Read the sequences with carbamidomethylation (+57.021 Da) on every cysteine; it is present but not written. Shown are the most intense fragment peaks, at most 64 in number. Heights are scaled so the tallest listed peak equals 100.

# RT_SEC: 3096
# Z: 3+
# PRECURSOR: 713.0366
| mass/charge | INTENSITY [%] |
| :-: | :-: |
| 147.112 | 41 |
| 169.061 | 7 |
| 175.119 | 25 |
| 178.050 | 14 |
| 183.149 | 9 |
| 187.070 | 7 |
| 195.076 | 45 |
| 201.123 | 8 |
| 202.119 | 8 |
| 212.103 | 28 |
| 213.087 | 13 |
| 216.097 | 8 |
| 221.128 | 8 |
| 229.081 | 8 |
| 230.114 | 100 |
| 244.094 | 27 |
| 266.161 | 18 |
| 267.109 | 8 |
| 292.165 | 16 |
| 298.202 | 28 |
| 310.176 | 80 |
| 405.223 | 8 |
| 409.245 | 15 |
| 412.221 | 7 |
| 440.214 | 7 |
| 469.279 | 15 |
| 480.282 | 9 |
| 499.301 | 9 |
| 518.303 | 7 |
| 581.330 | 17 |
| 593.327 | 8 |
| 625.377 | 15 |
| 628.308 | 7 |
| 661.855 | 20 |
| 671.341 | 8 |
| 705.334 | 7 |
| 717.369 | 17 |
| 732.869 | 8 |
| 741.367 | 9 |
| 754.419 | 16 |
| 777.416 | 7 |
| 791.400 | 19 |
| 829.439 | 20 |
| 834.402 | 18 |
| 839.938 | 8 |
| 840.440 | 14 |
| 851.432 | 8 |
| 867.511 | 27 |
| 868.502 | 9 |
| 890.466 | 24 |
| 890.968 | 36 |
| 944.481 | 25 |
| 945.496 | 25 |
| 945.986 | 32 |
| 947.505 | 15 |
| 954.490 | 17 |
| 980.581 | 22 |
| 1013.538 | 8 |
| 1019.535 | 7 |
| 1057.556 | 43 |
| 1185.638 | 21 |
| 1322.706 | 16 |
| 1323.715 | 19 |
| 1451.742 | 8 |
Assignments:
y1 +K: 147.11
y2 +Y: 310.18
y3 +V: 409.25
y4 +A: 480.28
y5 +T: 581.33
y7 +TF: 829.44
y8 +D: 944.48
y9 +L: 1057.56
y10 +K: 1185.64
y10^2: 593.33
y11 +H: 1322.71
y11^2: 661.86
y12 +E: 1451.74
y14^2 +NI: 839.94
y15^2 +T: 890.47
y16^2 +Q: 954.49
b2 +TQ: 230.11
y2-H2O: 292.17
y12-H2O^2: 717.37
y16-H2O^2: 945.50
y16-NH3^2: 945.99
b2-H2O: 212.10
b2-NH3: 213.09
a2: 202.12
int(TN): 216.10
int(HK): 266.16
int(EH): 267.11
y14^2 isotope: 840.44
y15^2 isotope: 890.97
y11 isotope: 1323.72
Putative IDs:
#1 TQQTNIEHKLDTFTAVYK (0.99)
Modified residues: none | Chemical formula: C95H149N25O31 | Error: +1.3 ppm | Share of listed intensity explained: 61% | Cleavages seen: 14 of 17 | Measured neutral mass: 2136.088 Da | Order not fixed by the main ion series: T1-Q2, N5-I6, T12-F13

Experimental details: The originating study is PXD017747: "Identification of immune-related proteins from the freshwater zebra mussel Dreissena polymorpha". Taxonomy: Dreissena polymorpha. The protease used was trypsin. MS used: Q Exactive HF.